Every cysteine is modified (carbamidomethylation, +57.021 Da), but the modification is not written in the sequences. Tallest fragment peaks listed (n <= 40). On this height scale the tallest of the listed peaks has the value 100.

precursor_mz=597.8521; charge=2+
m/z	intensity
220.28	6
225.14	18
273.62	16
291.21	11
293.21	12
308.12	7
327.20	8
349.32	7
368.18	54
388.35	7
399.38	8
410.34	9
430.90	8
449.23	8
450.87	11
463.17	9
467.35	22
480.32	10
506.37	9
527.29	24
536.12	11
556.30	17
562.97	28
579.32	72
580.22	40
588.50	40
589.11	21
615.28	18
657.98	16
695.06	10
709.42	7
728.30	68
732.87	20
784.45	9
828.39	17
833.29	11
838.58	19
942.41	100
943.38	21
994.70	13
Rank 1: (+26.02)-ILDVLEEIPK
Estimated confidence: 85%
Modifications: an acetaldehyde adduct on the N-terminus; Theoretical neutral mass: 1193.6907 Da; Error: -0.9 ppm; Matched intensity: 46%; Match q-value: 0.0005; From protein: NADH dehydrogenase [ubiquinone] 1 alpha subcomplex subunit 5 (NDUFA5, Q16718); Organism: Homo sapiens; Neutral mass: 1193.690 Da; Stretches of unproven order: I1-L2, I8-K10
What each peak is: 225.14 a2, 308.12 y5 2+, 368.18 b3, 449.23 b4-H2O, 467.35 b4, 588.50 precursor-H2O 2+, 615.28 y5, 709.42 b6, 728.30 y6, 838.58 b7, 942.41 y8, 943.38 y8 isotope

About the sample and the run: Source organism: Homo sapiens. CHAPS lysis, anti-NRBP1/2 or IgG immunoprecipitation on Protein G Dynabeads, 4–12% Bis-Tris gel, in-gel trypsin digestion; nanoLC C18 on LTQ Orbitrap XL (TOP5) or Orbitrap Elite (TOP25), data-dependent acquisition. Sample details: strain: MCF-7; material: cells; extract: immunoprecipitate, in-gel trypsin digest. Proteins were proteolysed with trypsin. Fragment m/z values are accurate only to about 0.5.